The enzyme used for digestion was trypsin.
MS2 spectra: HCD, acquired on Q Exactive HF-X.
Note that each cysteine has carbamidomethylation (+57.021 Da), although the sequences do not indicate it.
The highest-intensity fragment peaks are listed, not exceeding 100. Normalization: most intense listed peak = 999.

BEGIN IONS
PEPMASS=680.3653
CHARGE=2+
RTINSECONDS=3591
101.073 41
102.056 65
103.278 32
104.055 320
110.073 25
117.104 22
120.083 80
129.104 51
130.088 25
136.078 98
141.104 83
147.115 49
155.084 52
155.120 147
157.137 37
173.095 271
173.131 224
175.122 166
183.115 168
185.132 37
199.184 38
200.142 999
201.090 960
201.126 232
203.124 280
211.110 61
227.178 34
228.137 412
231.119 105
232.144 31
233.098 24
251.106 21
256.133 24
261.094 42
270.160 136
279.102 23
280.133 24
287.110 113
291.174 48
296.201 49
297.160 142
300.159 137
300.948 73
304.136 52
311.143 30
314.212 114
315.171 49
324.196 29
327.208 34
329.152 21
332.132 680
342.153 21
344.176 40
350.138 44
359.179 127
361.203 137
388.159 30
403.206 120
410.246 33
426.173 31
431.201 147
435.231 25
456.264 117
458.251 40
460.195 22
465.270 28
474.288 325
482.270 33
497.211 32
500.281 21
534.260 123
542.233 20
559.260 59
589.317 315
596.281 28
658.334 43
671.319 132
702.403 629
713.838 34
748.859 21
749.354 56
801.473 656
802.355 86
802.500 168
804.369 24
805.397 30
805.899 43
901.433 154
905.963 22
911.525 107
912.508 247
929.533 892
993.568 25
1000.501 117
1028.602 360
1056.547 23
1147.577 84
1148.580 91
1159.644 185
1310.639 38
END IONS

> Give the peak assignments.
101.07	imm(Q)
102.06	imm(E)
104.06	imm(M)
173.10	a2
175.12	y1
201.09	b2
203.12	int MV-CO
231.12	int MV
233.10	int EM-CO
261.09	int EM
304.14	a3
327.21	int VQV
332.13	b3
344.18	y2-NH3
359.18	int MVQ
361.20	y2
403.21	a4
431.20	b4
456.26	y7-H2O++
458.25	int MVQV
465.27	y7++
474.29	y3
542.23	b5-NH3
559.26	b5
589.32	y4
658.33	b6
702.40	y5
801.47	y6
911.53	y7-H2O
912.51	y7-NH3
929.53	y7
1028.60	y8
1159.64	y9

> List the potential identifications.
AEMVQVIDLWR (almost certain)
Looks chimeric with: NISILADYFVVMHGNSEK [z=3] - y1 147.12, b2 228.14, b3 315.17, y5 534.26, y6 671.32, y8 901.43, y9 1000.50, y10 1147.58, y11 1310.64